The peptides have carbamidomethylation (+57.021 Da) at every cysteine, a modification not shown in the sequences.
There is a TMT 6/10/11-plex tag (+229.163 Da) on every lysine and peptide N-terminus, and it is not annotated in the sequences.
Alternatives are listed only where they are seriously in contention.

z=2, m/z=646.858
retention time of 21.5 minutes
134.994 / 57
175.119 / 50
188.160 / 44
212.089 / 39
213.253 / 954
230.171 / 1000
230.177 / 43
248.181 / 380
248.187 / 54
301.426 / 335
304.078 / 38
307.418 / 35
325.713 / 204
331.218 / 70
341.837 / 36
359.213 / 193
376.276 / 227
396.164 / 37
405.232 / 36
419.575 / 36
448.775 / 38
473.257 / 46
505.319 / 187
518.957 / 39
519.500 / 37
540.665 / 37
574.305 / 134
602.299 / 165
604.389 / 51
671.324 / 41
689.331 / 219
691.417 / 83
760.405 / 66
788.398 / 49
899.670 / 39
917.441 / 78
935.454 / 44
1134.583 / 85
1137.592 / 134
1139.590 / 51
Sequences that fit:
1) ENESVEK (confidence 99%)
Modifications: only the fixed ones
Bond coverage: 6 of 6
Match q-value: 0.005
From protein: Protein unc-80 homolog (Unc80, Q8BLN6)
Protein's organism: Mus musculus
Stretches of unproven order: none
Peak labels: {"cleaved tag": 230.171, "a1+": 331.218, "b1+": 359.213, "y1+": 376.276, "b2+": 473.257, "y2+": 505.319, "a3+": 574.305, "b3+": 602.299, "y3+": 604.389, "b4-H2O+": 671.324, "b4+": 689.331, "y4+": 691.417, "a5+": 760.405, "b5+": 788.398, "b6+": 917.441}

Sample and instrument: Species sampled: Mus musculus. Recorded for this sample: run type: fraction series; material: hippocampus; time: 12 months of age; extract: RIPA-insoluble fraction (8 M urea, 2% SDS); tmt mix: wild type and N40K transgenic; fraction: 15. Digestion of the proteins employed trypsin. How were the spectra acquired? On Q Exactive HF, using HCD.